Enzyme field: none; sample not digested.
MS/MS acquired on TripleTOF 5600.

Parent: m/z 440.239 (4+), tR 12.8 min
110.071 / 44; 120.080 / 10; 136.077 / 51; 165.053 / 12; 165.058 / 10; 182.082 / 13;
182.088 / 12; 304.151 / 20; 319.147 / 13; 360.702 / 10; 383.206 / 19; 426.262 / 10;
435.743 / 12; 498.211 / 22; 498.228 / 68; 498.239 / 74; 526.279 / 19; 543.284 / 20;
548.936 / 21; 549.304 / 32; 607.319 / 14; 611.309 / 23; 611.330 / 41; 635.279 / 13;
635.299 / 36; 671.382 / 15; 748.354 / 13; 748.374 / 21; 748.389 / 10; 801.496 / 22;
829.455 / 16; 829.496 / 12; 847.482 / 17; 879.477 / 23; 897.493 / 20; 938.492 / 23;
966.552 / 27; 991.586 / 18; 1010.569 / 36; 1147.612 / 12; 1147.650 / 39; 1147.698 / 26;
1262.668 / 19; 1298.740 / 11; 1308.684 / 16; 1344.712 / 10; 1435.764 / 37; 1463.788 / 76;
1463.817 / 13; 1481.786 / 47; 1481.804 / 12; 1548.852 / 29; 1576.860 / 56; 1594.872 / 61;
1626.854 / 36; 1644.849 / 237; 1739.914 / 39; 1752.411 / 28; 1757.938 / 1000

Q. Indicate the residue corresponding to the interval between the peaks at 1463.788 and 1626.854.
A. Measured gap 163.066 versus residue mass 163.063: a match to tyrosine (Y).

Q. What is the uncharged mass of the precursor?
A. In daltons, 1756.927, from (m/z − 1.00728) × 4.

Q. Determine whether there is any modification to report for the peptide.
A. Nope.

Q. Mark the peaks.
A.
1010.57  y7
383.21  b3
498.23  b4
635.30  b5
748.37  b6
526.28  b8(2+)
1463.79  b11
1626.85  b12
1308.68  b10-H2O
435.74  prec-H2O(4+)
879.48  prec(2+)
1757.94  prec
110.07  Imm-H
120.08  Imm-F
136.08  Imm-Y

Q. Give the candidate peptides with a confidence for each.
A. PREDHLFRKFHYL 99%

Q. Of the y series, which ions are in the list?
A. y7.